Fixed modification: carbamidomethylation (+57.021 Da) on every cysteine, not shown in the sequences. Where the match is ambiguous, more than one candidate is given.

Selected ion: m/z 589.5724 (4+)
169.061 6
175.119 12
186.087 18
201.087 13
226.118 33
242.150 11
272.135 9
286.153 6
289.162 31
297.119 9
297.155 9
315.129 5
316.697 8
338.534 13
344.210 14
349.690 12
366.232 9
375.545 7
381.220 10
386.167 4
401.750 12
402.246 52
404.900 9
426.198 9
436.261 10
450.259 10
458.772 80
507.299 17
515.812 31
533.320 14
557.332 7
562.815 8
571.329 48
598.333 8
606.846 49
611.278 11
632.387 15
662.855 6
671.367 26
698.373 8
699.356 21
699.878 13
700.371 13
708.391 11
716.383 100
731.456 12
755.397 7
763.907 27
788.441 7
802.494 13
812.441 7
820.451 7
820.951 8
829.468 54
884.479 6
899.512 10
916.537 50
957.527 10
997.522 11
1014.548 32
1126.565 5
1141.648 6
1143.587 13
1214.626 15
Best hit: KPVAHVVANPQAEGQLQWLNR, 0.99
Chemical formula: C105H167N33O29 | Monoisotopic mass: 2354.2607 Da | Precursor mass error: -0.1 ppm | Backbone bonds with an ion: 16 of 20 | Protein match: Tumor necrosis factor (TNF, P01375) | Position in protein: 87-107 | Residues the ladder does not order: K1-H5
Annotated peaks: 175.119 y1 | 186.087 int. AN | 201.087 int. AE | 226.118 int. PQ | 242.150 int. QL | 272.135 y2-NH3 | 286.153 y4-NH3²⁺ | 289.162 y2 | 297.119 int. EGQ-H2O | 297.155 int. PQA | 315.129 int. EGQ | 316.697 b6²⁺ | 338.534 b10³⁺ | 366.232 b7²⁺ | 381.220 b11³⁺ | 386.167 int. QAEG | 401.750 b8²⁺ | 402.246 y3 | 404.900 b12³⁺ | 426.198 int. PQAE | 450.259 b9-NH3²⁺ | 458.772 b9²⁺ | 507.299 b10²⁺ | 533.320 b5 | 562.815 b11-NH3²⁺ | 571.329 b11²⁺ | 598.333 b12-NH3²⁺ | 606.846 b12²⁺ | 611.278 int. PQAEGQ | 632.387 b6 | 662.855 b13-NH3²⁺ | 671.367 b13²⁺ | 699.356 y5-NH3 | 699.878 b14²⁺ | 716.383 y5 | 731.456 b7 | 755.397 b15-NH3²⁺ | 763.907 b15²⁺ | 802.494 b8 | 812.441 y6-NH3 | 820.451 b16²⁺ | 820.951 b16²⁺ iso1 | 829.468 y6 | 884.479 b17²⁺ | 899.512 b9-NH3 | 916.537 b9 | 957.527 y7 | 997.522 y8-NH3 | 1014.548 y8 | 1126.565 y9-NH3 | 1141.648 b11 | 1143.587 y9 | 1214.626 y10

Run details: Sample origin: Homo sapiens. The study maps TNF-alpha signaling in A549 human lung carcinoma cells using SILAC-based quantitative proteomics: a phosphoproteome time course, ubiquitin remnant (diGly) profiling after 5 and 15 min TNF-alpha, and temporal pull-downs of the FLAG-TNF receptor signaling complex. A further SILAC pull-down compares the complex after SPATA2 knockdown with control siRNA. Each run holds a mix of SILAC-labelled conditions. Sample details: strain: A549; material: cells; treatment: TNF-alpha; extract: FLAG-TNF receptor complex pull-down, in-gel digestion; method: SILAC labelling; fraction: 8. MS/MS fragmentation: HCD.